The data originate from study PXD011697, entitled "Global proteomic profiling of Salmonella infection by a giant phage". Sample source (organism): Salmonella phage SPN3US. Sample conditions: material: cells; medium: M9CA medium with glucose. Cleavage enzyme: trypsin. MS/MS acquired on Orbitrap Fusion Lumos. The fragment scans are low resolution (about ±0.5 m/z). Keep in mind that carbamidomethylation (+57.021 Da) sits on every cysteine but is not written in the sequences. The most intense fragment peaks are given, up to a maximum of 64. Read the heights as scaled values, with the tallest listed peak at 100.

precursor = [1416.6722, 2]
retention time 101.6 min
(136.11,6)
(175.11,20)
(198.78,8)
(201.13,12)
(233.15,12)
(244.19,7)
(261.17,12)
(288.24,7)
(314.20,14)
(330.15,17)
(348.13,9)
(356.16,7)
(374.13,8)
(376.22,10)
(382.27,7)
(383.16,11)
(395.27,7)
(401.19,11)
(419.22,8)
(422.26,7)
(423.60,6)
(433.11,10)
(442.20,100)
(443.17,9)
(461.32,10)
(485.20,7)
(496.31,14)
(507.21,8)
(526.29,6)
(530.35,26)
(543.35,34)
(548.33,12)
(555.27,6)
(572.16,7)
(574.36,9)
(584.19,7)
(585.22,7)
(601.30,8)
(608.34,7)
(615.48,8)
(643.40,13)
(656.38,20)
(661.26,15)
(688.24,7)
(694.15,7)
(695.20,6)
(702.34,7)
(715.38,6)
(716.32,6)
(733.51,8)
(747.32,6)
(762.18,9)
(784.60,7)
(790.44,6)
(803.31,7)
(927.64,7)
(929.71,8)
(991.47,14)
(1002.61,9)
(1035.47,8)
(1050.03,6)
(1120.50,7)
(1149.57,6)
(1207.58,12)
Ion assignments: 175.11: y1+ +R; 288.24: y2+ +I; 442.20: y4+ +PG; 543.35: y5+ +T; 656.38: y6+ +L; 803.31: y7+ +M[+15.9949]; 991.47: y9+ +ST; 1207.58: y11+ +TD; 201.13: b2+ +AE; 314.20: b3+ +I; 461.32: b4+ +F; 548.33: b5+ +S; 661.26: b6+ +L; 526.29: y5-NH3+; 530.35: b5-H2O+; 643.40: b6-H2O+; 790.44: b7-H2O+
Assignment: AEIFSLFAENNM[+15.9949]ELTDSTM[+15.9949]LTPGIR
Reliability: weak, 50%
Lower-ranked matches: AEIFSLFAENNM[+15.9949]ELTDSTM[+15.9949]LTPGLR [weak, 50%]
Leucine and isoleucine cannot be told apart here.